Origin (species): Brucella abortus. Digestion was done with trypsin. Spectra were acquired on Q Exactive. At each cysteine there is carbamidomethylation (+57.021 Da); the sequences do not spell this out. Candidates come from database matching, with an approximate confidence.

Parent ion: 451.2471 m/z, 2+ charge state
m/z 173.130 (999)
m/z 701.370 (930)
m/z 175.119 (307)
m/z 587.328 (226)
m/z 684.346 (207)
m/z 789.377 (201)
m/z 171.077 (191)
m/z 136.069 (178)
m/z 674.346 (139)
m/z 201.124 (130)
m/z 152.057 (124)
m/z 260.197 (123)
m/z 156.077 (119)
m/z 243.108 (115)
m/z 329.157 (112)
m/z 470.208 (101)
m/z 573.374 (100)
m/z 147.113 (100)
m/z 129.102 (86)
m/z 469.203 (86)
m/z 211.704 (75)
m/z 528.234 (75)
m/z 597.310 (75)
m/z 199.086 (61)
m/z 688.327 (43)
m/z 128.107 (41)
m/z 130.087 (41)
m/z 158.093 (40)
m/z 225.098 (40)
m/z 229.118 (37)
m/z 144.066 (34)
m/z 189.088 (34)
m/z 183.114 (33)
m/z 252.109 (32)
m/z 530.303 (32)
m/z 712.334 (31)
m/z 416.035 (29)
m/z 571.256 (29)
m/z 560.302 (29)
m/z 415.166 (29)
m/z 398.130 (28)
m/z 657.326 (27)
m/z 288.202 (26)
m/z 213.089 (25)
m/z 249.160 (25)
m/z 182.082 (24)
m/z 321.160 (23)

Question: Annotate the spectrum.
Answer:
- 158.093: y1-NH3
- 173.130: a2
- 175.119: y1
- 183.114: b2-H2O
- 201.124: b2
- 243.108: int. NQ
- 288.202: y2
- 469.203: b5-NH3
- 530.303: y4
- 587.328: y5
- 684.346: y6-NH3
- 701.370: y6

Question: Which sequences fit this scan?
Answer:
* SINGNQIR (prob. 99%)

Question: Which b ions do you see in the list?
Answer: b2.

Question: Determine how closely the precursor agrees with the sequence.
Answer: The m/z calculates to 451.2461, so the error is +2.1 ppm.

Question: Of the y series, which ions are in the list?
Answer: y1, y2, y4, y5 and y6.

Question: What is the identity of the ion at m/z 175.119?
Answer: m/z 175.119 corresponds to y1, i.e. the last residue (R), charge 1+.